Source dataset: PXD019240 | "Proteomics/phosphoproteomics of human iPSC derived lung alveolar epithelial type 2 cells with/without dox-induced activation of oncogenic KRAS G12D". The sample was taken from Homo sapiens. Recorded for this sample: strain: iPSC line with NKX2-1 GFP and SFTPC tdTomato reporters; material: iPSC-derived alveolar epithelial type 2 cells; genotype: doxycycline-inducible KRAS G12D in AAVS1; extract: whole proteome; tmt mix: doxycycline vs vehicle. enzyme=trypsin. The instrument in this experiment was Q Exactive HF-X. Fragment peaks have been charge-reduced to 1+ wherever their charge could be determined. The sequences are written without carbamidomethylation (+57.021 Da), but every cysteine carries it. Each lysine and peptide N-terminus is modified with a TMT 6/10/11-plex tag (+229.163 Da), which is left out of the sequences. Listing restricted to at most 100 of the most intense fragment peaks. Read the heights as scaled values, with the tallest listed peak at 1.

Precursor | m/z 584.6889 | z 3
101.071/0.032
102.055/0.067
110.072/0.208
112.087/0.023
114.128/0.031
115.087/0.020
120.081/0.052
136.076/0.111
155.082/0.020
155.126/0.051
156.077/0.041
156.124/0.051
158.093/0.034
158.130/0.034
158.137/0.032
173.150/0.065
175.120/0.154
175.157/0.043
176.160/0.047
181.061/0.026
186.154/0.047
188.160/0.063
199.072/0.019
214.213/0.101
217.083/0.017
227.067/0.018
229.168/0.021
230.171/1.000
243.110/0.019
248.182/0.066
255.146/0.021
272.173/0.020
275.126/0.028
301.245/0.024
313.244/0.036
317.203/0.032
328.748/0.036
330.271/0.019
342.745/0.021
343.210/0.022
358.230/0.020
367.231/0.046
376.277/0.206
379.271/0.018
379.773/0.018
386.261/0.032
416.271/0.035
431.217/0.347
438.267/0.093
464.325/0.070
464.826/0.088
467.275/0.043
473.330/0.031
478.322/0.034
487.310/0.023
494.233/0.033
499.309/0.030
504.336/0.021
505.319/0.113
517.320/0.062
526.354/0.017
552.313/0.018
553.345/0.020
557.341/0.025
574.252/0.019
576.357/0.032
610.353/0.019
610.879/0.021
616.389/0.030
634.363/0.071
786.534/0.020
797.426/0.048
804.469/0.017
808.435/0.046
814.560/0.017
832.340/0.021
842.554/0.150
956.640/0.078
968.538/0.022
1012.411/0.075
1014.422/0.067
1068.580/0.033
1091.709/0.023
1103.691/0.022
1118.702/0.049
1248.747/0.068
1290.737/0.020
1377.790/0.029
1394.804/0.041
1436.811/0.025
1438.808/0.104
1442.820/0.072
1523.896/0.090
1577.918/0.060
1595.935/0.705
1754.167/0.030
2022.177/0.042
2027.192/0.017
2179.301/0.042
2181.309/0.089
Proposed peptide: PKTGIYEEK [fairly confident, 90%]
Modified residues: only the fixed ones
Formula: C72[13C]12H137N14[15N]3O22
Precursor error: +0.6 ppm
Share of listed intensity explained: 30%
Backbone bonds with an ion: 6 of 8
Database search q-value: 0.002
Source protein: Calnexin (CANX, P27824)
Residues: 209-217
Peptide ends: one end was not made by the enzyme
Order not fixed by the main ion series: P1-K2, T3-G4
Marked peaks:
102.055 → E immonium
136.076 → Y immonium
230.171 → tag ion
342.745 → b2²⁺
376.277 → y1
478.322 → b5²⁺
487.310 → y2-H2O
505.319 → y2
634.363 → y3
797.426 → y4
814.560 → a4
842.554 → b4
1068.580 → y7
1118.702 → b6